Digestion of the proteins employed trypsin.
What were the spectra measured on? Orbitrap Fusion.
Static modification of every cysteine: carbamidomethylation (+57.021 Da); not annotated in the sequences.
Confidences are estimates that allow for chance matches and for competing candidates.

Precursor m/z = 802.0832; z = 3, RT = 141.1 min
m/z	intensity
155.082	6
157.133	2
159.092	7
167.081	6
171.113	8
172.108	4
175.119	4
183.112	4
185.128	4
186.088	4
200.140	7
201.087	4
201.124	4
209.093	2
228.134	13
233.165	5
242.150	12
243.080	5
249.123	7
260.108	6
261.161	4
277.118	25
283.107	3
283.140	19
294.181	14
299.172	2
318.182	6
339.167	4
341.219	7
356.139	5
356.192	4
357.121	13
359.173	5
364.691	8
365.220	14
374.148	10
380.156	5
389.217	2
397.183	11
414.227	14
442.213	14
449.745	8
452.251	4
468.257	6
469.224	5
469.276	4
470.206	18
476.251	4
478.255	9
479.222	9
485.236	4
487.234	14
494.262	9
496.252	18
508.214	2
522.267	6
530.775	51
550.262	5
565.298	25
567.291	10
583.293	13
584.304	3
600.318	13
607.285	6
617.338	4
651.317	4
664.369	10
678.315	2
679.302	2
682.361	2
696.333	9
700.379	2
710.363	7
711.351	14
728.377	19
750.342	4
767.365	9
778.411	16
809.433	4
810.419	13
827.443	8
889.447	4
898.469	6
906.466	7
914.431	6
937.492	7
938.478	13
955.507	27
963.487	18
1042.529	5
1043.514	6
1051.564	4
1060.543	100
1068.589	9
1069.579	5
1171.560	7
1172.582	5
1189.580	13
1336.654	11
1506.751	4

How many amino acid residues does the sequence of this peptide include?
Length: 22 residues.

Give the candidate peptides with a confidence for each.
1. QMNILQVAGLFEPGQNVAEAFK - confident

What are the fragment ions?
1060.54 y10, 530.78 y10++, 955.51 b9, 277.12 int FE, 565.30 y5, 728.38 b6, 283.14 int PGQ, 963.49 y9, 496.25 int PGQNV, 470.21 b4-NH3, 778.41 y7, 365.22 y3, 711.35 b6-NH3, 487.23 b4, 294.18 y2, 357.12 b3-NH3, 810.42 b7-NH3, 228.13 int NI, 583.29 b5-NH3, 1189.58 y11, 938.48 b9-NH3, 600.32 b5, 242.15 int LQ, 397.18 int PGQN, 1336.65 y12, 567.29 int PGQNVA, 664.37 y6, 374.15 b3, 494.26 y4, 1068.59 b10, 827.44 b7, 171.11 int VA, 710.36 b6-H2O, 200.14 int NI-CO, 249.12 int FE-CO, 937.49 b9-H2O, 341.22 int NIL, 906.47 y8, 1171.56 y11-H2O, 155.08 int PG, 318.18 int GLF, 522.27 y10-NH3++, 260.11 b2, 1043.51 y10-NH3, 898.47 b8, 243.08 b2-NH3, 1042.53 y10-H2O, 233.17 int LF-CO, 359.17 int MNI, 356.14 b3-H2O, 469.22 b4-H2O, 186.09 int GQ, 809.43 b7-H2O, 469.28 int NILQ, 261.16 int LF, 889.45 y8-NH3, 201.09 int AE, 1051.56 b10-NH3, 1506.75 y14, 183.11 y3++, 356.19 int QVAG, 476.25 y4-H2O, 389.22 int AGLF, 700.38 a6, 299.17 int QVA

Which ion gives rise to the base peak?
m/z 1060.543 = y10; the last 10 residues (PGQNVAEAFK), charge 1+.

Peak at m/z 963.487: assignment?
The peak at m/z 963.487 is y9: the last 9 residues (GQNVAEAFK), charge 1+.

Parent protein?
Na(+)-translocating NADH-quinone reductase subunit C (nqrC, Q5LLI9, Ruegeria pomeroyi), residues 59 to 80.

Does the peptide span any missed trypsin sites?
None were missed.